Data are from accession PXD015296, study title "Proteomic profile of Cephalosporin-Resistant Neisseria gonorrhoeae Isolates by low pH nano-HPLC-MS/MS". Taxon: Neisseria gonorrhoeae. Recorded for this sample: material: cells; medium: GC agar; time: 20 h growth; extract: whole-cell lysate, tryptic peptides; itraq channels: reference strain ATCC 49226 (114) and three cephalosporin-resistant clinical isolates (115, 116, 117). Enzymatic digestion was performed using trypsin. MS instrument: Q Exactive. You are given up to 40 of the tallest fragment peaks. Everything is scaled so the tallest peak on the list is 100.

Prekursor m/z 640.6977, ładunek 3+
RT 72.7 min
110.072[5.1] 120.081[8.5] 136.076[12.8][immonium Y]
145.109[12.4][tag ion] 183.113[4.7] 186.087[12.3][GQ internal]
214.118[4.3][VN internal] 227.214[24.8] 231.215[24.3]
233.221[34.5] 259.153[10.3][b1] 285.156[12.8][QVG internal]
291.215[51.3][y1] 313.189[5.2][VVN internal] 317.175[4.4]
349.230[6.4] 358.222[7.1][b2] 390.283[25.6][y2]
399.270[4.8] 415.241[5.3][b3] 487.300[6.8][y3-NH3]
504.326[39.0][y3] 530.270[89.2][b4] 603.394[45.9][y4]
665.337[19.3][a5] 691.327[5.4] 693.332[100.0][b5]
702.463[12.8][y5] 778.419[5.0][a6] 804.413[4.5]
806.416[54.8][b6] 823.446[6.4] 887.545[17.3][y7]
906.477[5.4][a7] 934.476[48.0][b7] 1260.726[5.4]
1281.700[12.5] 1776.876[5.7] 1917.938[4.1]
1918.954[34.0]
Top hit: [iTRAQ4plex]-NVGDYLQVGQVVNVK[iTRAQ4plex] 99%
Molecular formula: C80[13C]6H142N22[15N]2O25
Precursor mass error: -0.4 ppm
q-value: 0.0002
From protein: Polyribonucleotide nucleotidyltransferase (pnp, Q5F9Q7)
Protein positions: 663-677
Stretches of unproven order: G9-Q10